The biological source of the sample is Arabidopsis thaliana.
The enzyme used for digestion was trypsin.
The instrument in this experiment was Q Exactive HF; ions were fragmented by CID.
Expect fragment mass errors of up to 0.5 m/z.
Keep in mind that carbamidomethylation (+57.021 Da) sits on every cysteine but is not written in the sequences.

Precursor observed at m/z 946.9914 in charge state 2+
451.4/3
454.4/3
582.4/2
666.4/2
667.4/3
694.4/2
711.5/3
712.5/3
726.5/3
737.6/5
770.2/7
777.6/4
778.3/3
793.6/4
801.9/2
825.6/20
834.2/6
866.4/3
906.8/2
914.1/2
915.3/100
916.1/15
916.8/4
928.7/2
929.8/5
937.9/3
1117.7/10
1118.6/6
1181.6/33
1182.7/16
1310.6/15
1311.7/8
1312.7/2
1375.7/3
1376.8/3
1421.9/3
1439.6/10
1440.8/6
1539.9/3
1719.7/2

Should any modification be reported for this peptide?
Yes, specifically oxidation on M8.

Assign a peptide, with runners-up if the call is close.
LIQVEEPM(ox)AEASKYLR
ID confidence: 99%
Next best: nothing close

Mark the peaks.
[(451.4, "y3"), (454.4, "b4"), (582.4, "y10-H2O 2+"), (666.4, "y5"), (694.4, "b6-H2O"), (712.5, "b6"), (737.6, "y6"), (866.4, "y7"), (1181.6, "y10"), (1182.7, "y10 isotope"), (1310.6, "y11"), (1311.7, "y11 isotope"), (1439.6, "y12"), (1440.8, "y12 isotope")]

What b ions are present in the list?
b4 and b6.

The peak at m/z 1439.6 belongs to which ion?
Peak m/z 1439.6 -> y12: the last 12 residues (EEPMAEASKYLR), charge 1+.

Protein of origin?
N-terminal acetyltransferase A complex auxiliary subunit NAA15 (NAA15, Q8VZM1), residues 643 to 658; it is shared, with other genes numbering 2.